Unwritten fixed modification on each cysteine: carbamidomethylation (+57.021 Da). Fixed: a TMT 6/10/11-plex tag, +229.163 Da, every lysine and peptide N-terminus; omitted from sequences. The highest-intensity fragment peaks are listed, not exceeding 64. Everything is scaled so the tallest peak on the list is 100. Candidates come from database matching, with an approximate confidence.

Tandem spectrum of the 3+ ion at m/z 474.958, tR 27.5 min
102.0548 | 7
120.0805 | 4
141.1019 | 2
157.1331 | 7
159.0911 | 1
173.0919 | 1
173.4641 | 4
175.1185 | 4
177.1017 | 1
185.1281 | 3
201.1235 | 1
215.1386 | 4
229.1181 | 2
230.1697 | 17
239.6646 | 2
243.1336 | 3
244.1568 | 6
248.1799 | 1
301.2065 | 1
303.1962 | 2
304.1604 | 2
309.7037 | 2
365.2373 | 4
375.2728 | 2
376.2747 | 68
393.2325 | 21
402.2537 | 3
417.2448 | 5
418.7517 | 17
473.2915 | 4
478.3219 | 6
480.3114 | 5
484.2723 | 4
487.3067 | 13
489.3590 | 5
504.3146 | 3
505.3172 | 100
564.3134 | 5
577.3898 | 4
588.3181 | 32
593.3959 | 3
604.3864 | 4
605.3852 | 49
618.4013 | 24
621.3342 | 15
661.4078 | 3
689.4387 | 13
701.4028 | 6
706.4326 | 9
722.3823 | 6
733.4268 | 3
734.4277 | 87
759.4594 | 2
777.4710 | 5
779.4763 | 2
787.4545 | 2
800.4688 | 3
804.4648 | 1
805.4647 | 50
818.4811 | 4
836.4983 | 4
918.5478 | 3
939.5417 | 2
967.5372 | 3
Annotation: 102.0548 is Imm-E, 157.1331 is internal-AL-28, 185.1281 is internal-AL, 201.1235 is internal-VE-28, 215.1386 is internal-LE-28, 229.1181 is internal-VE, 230.1697 is cleaved tag, 243.1336 is internal-LE, 244.1568 is y2-18^2, 309.7037 is y3^2, 365.2373 is a1, 376.2747 is y1, 393.2325 is b1, 478.3219 is a2, 487.3067 is y2-18, 505.3172 is y2, 577.3898 is a3, 605.3852 is b3, 618.4013 is y3, 689.4387 is y4, 706.4326 is a4, 734.4277 is b4, 777.4710 is a5, 787.4545 is b5-18, 800.4688 is y5-18, 805.4647 is b5, 818.4811 is y5, 918.5478 is b6
Leading candidate: YIVEALEK
Match confidence: 0.99
Modifications: only the fixed ones | Calculated mass: 1421.8536 Da | Share of listed intensity explained: 76% | Neutral mass: 1421.852 Da

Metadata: The biological material was derived from Thermochaetoides thermophila. Recorded for this sample: strain: CGMCC 3.17990; material: mycelium; medium: CCM medium; time: 3 days growth; temperature: 30, 50 and 55 °C mixed in one TMT set; fraction: 3. The sample was digested using trypsin. Setup: Q Exactive Plus, HCD.